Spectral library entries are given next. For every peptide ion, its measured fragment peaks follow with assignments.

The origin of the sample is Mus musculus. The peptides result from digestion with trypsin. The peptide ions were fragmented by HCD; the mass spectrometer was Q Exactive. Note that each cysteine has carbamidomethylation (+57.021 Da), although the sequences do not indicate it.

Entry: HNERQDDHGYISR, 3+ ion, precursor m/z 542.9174
745.342|1.00 (y_12++), 595.319|0.91 (y_5+)
537.245|0.79 (b_4+), 732.378|0.73 (y_6+)
448.186|0.71 (b_7++), 536.913|0.43 (prec-H2O+++)
895.356|0.35 (b_7+), 366.694|0.33 (y_6++)
780.334|0.31 (b_6+), 758.308|0.29
736.829|0.27 (y_12-NH3++), 175.119|0.27 (y_1+)
688.318|0.27 (y_11++), 424.205|0.26 (y_7++)
390.672|0.26 (b_6++), 516.714|0.25 (b_8++)
147.113|0.24, 252.109|0.24 (b_2+)
129.102|0.22, 538.300|0.21 (y_4+)
545.225|0.19 (b_9++), 847.404|0.18 (y_7+)
502.717|0.17, 627.257|0.16 (b_10++ M+1)
531.235|0.16, 258.145|0.16
626.761|0.15 (b_10++), 707.330|0.15
679.329|0.15, 937.427|0.14
938.412|0.13, 533.260|0.13
643.277|0.13, 130.086|0.12
262.150|0.12 (y_2+), 439.674|0.12 (b_7-NH3++)
736.334|0.11 (y_12-H2O++), 415.200|0.11 (y_7-H2O++)
781.348|0.11, 375.234|0.11 (y_3+)
Chance of being right: 0.99

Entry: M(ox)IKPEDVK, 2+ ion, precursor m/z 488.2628
147.113|1.00 (y_1+), 129.102|0.86 (y_1-H2O+)
246.181|0.81 (y_2+), 260.196|0.61
86.097|0.57 (immonium L/I), 84.081|0.45 (immonium K-NH3)
233.132|0.39 (a_2+), 130.086|0.36 (y_1-NH3+)
229.118|0.29, 587.302|0.20 (y_5+)
72.081|0.19 (immonium V), 730.344|0.17 (b_6+)
201.123|0.15, 70.066|0.12 (immonium P)
342.130|0.12 (internal PED), 456.263|0.12 (prec-CH4SO++)
173.128|0.12, 169.133|0.12
261.126|0.11 (b_2+), 242.186|0.11 (internal IK)
136.075|0.11, 87.056|0.10
91.783|0.10, 88.040|0.10 (immonium D)
110.072|0.09, 147.101|0.09
569.289|0.08 (y_5-H2O+), 715.398|0.08 (y_6+)
389.221|0.08 (b_3+), 129.093|0.08
269.111|0.07, 74.061|0.07
666.348|0.07 (b_6-CH4SO+), 228.170|0.07 (y_2-H2O+)
184.072|0.07, 230.076|0.07
209.127|0.06, 131.081|0.06
204.134|0.06, 471.280|0.06
Chance of being right: 0.99

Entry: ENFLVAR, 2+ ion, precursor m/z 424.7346
86.097|1.00 (immonium L/I), 120.081|0.64 (immonium F)
345.223|0.63 (y_3+), 246.155|0.40 (y_2+)
144.080|0.37, 84.045|0.32 (immonium E-H2O)
129.102|0.27, 458.307|0.26 (y_4+)
175.118|0.25 (y_1+), 102.055|0.22 (a_1+)
84.081|0.17, 110.071|0.17
226.082|0.16 (b_2-H2O+), 605.377|0.15 (y_5+)
251.150|0.14, 361.197|0.14
373.150|0.13 (b_3-H2O+), 233.164|0.13 (internal FL-CO)
72.081|0.13 (immonium V), 261.157|0.12 (internal FL)
328.129|0.12, 244.091|0.10 (b_2+)
147.112|0.09, 441.212|0.09
345.160|0.09, 379.208|0.08
70.066|0.08, 199.070|0.08
181.060|0.07, 130.086|0.07
226.117|0.06, 229.130|0.06 (y_2-NH3+)
209.056|0.06, 223.155|0.05
492.290|0.05, 136.076|0.05
171.091|0.05, 143.117|0.04
173.128|0.04, 87.056|0.04 (immonium N)
Chance of being right: 0.99